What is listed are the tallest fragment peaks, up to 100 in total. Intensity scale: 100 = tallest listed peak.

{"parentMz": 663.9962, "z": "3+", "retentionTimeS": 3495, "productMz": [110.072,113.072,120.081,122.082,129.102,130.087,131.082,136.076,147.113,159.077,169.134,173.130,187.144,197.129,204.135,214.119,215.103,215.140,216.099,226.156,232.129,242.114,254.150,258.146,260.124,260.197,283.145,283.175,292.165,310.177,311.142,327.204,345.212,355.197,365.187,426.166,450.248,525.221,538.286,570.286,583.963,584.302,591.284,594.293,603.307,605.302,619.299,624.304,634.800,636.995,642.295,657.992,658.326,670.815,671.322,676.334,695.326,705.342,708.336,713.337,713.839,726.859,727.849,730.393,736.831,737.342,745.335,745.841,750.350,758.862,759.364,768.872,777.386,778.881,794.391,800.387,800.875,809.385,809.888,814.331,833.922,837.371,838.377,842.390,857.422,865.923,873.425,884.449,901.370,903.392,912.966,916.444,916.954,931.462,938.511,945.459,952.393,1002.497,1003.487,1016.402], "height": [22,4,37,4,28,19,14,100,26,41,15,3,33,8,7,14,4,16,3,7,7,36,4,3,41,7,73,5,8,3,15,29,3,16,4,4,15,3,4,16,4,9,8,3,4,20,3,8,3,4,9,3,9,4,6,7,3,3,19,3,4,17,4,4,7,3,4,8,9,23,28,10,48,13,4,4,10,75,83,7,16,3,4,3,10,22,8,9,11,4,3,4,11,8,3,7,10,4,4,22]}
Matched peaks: 147.113 -> y1 +K | 931.462 -> y7 | 1002.497 -> y8 +A | 570.286 -> y9++ +H | 634.800 -> y10++ +E | 708.336 -> y11++ +F | 758.862 -> y12++ +T | 809.385 -> y13++ +T | 865.923 -> y14++ +I | 916.444 -> y15++ +T | 159.077 -> b2 +TG | 260.124 -> b3 +T | 129.102 -> y1-H2O | 130.087 -> y1-NH3 | 538.286 -> y9-CH4SO++ | 676.334 -> y11-CH4SO++ | 726.859 -> y12-CH4SO++ | 750.350 -> y12-NH3++ | 777.386 -> y13-CH4SO++ | 800.387 -> y13-H2O++ | 800.875 -> y13-NH3++ | 833.922 -> y14-CH4SO++ | 857.422 -> y14-NH3++ | 884.449 -> y15-CH4SO++ | 242.114 -> b3-H2O | 355.197 -> b4-H2O | 131.082 -> a2 | 232.129 -> a3 | 657.992 -> precursor-H2O+++ | 110.072 -> Imm-H | 120.081 -> Imm-F | 759.364 -> y12++ M+1 | 809.888 -> y13++ M+1
Possible identities:
* TGTITTFEHAHNM(ox)RVMK [0.70]
* TGTITTFEHAHNMRVM(ox)K [0.30]
Source protein: Elongation factor 2 (EEF2, P13639)
Position in protein: 482-498
Organism: Homo sapiens
Precursor neutral mass: 1988.967 Da

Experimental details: The analysed material came from Homo sapiens. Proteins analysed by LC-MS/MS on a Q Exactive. Conditions of this sample: method: Q Exactive, LC-MS/MS. Peptides were produced with trypsin as the protease. The fragments were produced by HCD.